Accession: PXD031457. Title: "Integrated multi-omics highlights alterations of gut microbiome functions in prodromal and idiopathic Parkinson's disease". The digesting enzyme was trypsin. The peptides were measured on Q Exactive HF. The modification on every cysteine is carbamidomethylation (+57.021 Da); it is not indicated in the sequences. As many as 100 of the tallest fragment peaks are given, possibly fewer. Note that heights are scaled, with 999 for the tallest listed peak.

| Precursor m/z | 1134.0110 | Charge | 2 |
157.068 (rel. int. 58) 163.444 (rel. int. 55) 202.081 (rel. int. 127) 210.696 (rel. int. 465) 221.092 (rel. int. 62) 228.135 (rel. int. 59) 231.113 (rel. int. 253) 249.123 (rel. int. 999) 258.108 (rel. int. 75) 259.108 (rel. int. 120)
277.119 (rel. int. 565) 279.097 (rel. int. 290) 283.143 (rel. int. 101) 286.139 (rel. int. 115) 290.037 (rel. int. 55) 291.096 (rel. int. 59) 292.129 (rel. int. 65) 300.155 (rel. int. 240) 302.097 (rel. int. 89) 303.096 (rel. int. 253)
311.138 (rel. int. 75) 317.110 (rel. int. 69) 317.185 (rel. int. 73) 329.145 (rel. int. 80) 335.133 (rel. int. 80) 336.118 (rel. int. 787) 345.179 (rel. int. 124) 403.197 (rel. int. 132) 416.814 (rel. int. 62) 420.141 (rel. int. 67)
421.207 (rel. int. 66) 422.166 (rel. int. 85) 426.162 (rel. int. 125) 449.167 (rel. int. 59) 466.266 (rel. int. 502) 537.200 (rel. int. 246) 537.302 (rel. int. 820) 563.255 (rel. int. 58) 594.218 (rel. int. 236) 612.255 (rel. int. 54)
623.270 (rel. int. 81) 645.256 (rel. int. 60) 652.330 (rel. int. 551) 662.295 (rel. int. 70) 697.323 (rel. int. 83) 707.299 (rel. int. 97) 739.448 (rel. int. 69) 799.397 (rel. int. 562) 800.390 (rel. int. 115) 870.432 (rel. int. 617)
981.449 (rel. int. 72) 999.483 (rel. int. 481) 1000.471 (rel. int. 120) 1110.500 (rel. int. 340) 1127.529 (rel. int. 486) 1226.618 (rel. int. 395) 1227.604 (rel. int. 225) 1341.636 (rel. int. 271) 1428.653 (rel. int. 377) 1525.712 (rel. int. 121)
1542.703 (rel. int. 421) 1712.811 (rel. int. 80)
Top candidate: EFYDGLNSDVQEAFDAYGVK
Confidence: high
Modifications: none
Molecular formula: C102H143N23O36
Theoretical neutral mass: 2266.0066 Da
Precursor mass error: +0.4 ppm
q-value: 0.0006
Measured neutral mass: 2266.007 Da
Residues whose order the peaks leave open: E1-F2, Y3-D4, G5-L6, Y17-K20
Ions assigned:
- internal-NS, 202.081
- internal-YG, 221.092
- internal-LN, 228.135
- a2, 249.123
- internal-QE, 258.108
- b2-H2O, 259.108
- b2, 277.119
- internal-YD, 279.097
- internal-FY-CO, 283.143
- internal-DGL, 286.139
- internal-AYG, 292.129
- internal-FY, 311.138
- internal-NSD, 317.110
- internal-QEA, 329.145
- internal-YDG, 336.118
- b3-H2O, 422.166
- internal-FYD, 426.162
- y4, 466.266
- b4-H2O, 537.200
- y5, 537.302
- b5-H2O, 594.218
- y6, 652.330
- b6-H2O, 707.299
- y7, 799.397
- y7 13C, 800.390
- y8, 870.432
- y9, 999.483
- y9 13C, 1000.471
- y10-NH3, 1110.500
- y10, 1127.529
- y11, 1226.618
- y11 13C, 1227.604
- y12, 1341.636
- y13, 1428.653
- y14, 1542.703
- y16, 1712.811